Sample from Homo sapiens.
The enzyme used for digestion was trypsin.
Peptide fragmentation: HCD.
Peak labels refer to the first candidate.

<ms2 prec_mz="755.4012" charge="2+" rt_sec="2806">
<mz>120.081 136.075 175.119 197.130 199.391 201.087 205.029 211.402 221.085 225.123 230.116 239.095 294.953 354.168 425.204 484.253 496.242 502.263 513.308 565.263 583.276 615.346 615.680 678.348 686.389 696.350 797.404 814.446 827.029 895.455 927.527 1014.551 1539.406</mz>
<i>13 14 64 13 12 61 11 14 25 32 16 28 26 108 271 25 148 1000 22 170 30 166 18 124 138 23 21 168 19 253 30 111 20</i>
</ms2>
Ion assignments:
- y1 +R, 175.119
- y4 +PTE, 502.263
- y5 +I, 615.346
- y6 +A, 686.389
- y7 +Q, 814.446
- y8 +L, 927.527
- y9 +S, 1014.551
- b2 +(pyro)-QL, 225.123
- b3 +E, 354.168
- b4 +A, 425.204
- b5 +A, 496.242
- b6 +S, 583.276
- b7 +L, 696.350
- b9 +QA, 895.455
- y4-H2O, 484.253
- y7-NH3, 797.404
- b6-H2O, 565.263
- b7-H2O, 678.348
- a2, 197.130
- EA internal, 201.087
- AAS internal, 230.116
Assignment: (pyro)-QLEAASLQAIPTER (confidence 99%)
Mods: cyclisation to pyroglutamate on the N-terminus; Elemental formula: C65H108N18O23; Calculated monoisotopic mass: 1508.7835 Da; Mass error: +2.9 ppm; Matched intensity: 93%; Protein: Protein-lysine N-methyltransferase SMYD4 (SMYD4, Q8IYR2); Protein positions: 453-466; Residues whose order the peaks leave open: Q1-L2, P11-E13